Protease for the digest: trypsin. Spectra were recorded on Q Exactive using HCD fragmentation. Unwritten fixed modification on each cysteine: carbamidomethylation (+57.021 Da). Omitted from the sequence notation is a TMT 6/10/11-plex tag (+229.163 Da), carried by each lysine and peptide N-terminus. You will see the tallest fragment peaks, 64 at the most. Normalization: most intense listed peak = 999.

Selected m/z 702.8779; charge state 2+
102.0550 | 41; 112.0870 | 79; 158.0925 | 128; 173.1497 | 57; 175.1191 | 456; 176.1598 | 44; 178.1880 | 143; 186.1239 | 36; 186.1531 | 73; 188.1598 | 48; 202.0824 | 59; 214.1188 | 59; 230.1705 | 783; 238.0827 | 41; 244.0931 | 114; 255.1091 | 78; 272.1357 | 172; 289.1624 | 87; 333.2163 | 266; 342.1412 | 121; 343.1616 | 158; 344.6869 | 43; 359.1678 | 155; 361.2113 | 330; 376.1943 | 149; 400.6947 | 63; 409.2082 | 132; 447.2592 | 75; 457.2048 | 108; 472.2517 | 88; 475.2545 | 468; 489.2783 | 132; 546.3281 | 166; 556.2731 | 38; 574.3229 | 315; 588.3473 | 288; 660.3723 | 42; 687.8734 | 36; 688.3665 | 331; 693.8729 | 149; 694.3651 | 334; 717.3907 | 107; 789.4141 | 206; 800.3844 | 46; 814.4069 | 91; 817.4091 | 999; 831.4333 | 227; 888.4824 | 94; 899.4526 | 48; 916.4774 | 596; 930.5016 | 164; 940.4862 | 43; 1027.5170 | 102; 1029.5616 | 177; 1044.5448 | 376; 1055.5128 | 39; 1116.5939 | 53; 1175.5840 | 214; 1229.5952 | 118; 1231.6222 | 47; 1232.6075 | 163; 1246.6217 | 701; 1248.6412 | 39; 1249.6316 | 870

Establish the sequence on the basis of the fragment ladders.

For the precursor at m/z 702.8779 in charge state 2+, the neutral mass is 1403.741 Da.

y ions in order from the C-terminus, measured from water plus a proton (19.018):
y1 175.1191: +156.1013 = R
y2 289.1624: +114.0433 = N
y3 376.1943: +87.0319 = S
y4 489.2783: +113.0840 = L/I
y5 588.3473: +99.0690 = V
y6 717.3907: +129.0434 = E
y7 831.4333: +114.0426 = N
y8 930.5016: +99.0683 = V
y9 1044.5448: +114.0432 = N
What is left from the last y ion to MH+: 360.20 = M with the terminal +229.16

b ions in order from the N-terminus, measured from a proton (1.007):
b1 361.2113: +360.2040 = M with the terminal +229.16
b2 475.2545: +114.0432 = N
b3 574.3229: +99.0684 = V
b4 688.3665: +114.0436 = N
b5 817.4091: +129.0426 = E
b6 916.4774: +99.0683 = V
b7 1029.5616: +113.0842 = L/I
b8 1116.5939: +87.0323 = S
Interval from the last b ion to the full peptide (MH+ less H2O): 270.14 = possibly N + R

The peptide comes out as MNVNEVISNR, calculated mass 1403.739 Da. Telling L from I takes more than these masses.

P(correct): 99%
Peaks accounted for:
817.4091,b5
230.1705,tag ion
916.4774,b6
475.2545,b2
175.1191,y1
1044.5448,y9
694.3651,prec-NH3^2+
688.3665,b4
361.2113,b1
574.3229,b3
588.3473,y5
333.2163,a1
831.4333,y7
789.4141,a5
1029.5616,b7
272.1357,y2-NH3
546.3281,a3
930.5016,y8
343.1616,VNE internal
359.1678,y3-NH3
376.1943,y3
693.8729,prec-H2O^2+
489.2783,y4
158.0925,y1-NH3
244.0931,NE internal
457.2048,NVNE internal
717.3907,y6
1027.5170,y9-NH3
888.4824,a6
814.4069,y7-NH3
472.2517,y4-NH3
289.1624,y2
112.0870,immonium R-NH3
447.2592,a2
202.0824,SN internal
214.1188,NV internal
1116.5939,b8
899.4526,b6-NH3
800.3844,b5-NH3
660.3723,a4
102.0550,immonium E
186.1239,NV-CO internal